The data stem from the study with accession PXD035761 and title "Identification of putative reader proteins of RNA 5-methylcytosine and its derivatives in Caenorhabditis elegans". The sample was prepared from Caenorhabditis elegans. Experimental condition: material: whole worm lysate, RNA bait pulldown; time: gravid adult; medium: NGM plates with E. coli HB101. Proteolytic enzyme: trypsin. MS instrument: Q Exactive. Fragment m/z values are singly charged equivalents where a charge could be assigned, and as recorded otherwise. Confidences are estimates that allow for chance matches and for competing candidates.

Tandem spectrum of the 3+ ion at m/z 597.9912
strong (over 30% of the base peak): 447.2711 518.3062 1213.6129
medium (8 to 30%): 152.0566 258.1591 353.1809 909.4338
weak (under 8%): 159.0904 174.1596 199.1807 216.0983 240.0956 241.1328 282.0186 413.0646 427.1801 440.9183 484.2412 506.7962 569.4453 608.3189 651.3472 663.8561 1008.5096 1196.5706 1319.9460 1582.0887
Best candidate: (-17.03)-QQLIIPGNNAEEVQKK
Assignment confidence: very likely, 90%
Alternative assignments: nothing close
Chemical formula: C78H130N22O26; Precursor mass error: -0.5 ppm; Share of listed intensity explained: 21%; Bonds covered: 4 of 15; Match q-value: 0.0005; Protein match: Acetyl-CoA carboxylase (pod-2, H2L0M0); Protein's organism: Caenorhabditis elegans
Assignments: 1213.6129 -> y11, 353.1809 -> b3, 663.8561 -> y12++, 240.0956 -> b2, 1196.5706 -> y11-NH3